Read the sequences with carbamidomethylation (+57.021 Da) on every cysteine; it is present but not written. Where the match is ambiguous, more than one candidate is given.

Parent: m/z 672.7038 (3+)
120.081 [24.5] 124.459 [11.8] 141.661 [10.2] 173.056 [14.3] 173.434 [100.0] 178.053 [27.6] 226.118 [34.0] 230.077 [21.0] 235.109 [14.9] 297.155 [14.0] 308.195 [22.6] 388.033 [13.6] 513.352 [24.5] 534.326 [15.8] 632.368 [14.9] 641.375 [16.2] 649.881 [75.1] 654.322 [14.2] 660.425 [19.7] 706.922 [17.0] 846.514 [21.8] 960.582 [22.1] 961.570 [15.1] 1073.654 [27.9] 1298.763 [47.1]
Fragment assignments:
120.081  imm(F)
173.056  b2
226.118  int PQ
230.077  b3
513.352  y4
641.375  y11-NH3++
649.881  y11++
660.425  y5
846.514  y7
1073.654  y9
1298.763  y11
Best hit: GDGLDFLPQLNSVFPLRK, probability 90%
Molecular formula: C93H146N24O26
Mass error: +2.8 ppm
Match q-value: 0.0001
From protein: Protein NEDD1 (Nedd1, P33215)
Residues the ladder does not order: G1-D2, L4-L7, P8-Q9, L10-N11, S12-V13, P15-K18

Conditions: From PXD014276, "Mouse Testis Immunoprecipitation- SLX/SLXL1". The analysed material came from Mus musculus. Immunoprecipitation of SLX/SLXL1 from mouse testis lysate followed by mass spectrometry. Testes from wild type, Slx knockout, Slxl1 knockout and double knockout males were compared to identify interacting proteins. Conditions of this sample: material: testis lysate; treatment: SLX/SLXL1 antibody immunoprecipitation. The enzyme used for digestion was trypsin. Fragmented by HCD.